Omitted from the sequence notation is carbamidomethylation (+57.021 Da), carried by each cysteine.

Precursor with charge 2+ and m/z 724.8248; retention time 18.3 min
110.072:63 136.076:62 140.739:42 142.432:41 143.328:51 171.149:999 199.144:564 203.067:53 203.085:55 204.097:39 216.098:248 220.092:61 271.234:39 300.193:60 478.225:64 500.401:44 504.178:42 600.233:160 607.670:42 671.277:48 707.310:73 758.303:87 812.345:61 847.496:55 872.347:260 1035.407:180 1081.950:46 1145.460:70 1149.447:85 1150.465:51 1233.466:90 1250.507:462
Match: VVTNYNSAHDQNS [secure]
Chemical formula: C59H89N19O24; Mass error: +1.6 ppm; Share of listed intensity explained: 83%; Bonds covered: 8 of 12; Protein's organism: Homo sapiens; Neutral mass: 1447.635 Da; Order not fixed by the main ion series: H9-Q11, N12-S13
Fragment matches: y2 +NS 220.09; y5 +HDQ 600.23; y6 +A 671.28; y7 +S 758.30; y8 +N 872.35; y9 +Y 1035.41; y10 +N 1149.45; y11 +T 1250.51; b2 +VV 199.14; b3 +T 300.19; y2-NH3 203.07; y11-NH3 1233.47; a2 171.15; int(TN) 216.10; int(VTNY) 478.23; H immonium 110.07; Y immonium 136.08

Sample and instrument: Sample species: Homo sapiens. Conditions of this sample: strain: HUVEC; material: endothelial cell lysate immunoprecipitate; treatment: VEGF; time: 30 min; extract: control IP (mouse IgG); method: nanoLC-MS/MS Q Exactive, label-free DDA. Fragmentation was done with HCD.